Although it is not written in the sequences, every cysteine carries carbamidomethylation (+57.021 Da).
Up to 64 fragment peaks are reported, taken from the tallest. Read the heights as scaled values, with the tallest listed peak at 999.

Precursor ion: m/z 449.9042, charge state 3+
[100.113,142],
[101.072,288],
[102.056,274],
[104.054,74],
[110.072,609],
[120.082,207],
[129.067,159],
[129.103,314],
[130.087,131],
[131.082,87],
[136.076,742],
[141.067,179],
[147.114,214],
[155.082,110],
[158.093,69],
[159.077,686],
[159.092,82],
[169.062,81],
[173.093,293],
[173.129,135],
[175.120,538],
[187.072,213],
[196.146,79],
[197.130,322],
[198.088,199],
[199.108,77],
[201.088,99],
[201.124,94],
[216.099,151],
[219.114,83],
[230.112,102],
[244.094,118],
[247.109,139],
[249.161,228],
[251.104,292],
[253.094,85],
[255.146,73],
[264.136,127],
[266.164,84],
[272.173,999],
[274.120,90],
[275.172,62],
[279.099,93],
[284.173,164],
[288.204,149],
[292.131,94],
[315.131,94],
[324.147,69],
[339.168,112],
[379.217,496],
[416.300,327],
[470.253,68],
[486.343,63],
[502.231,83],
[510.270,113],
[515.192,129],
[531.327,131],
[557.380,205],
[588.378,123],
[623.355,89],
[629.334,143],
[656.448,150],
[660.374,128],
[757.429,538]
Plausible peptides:
* DAQYIPEDIRK | 0.99
Mods: none | Chemical formula: C59H94N16O20 | Monoisotopic mass: 1346.6830 Da | Error: +5.7 ppm | Explained intensity: 37% | Backbone bonds with an ion: 7 of 10 | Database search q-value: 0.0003 | Species: Candida albicans | Observed mass: 1346.691 Da
Peaks accounted for: immonium Y 136.076, a2 159.077, y6 757.429, y6++ 379.217, y3 416.300, y1-H2O 129.103, immonium Q 101.072, immonium E 102.056, y1 147.114, b2 187.072, y1-NH3 130.087, y4 531.327, y5 660.374, b3 315.131, y4++ 266.164, b2-H2O 169.062

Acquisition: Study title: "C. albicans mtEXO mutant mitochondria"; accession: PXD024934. The sample comes from Candida albicans. The sample: material: isolated mitochondria; extract: FASP trypsin digest. Proteins were proteolysed with trypsin. Recorded with HCD fragmentation (instrument: LTQ Orbitrap Elite).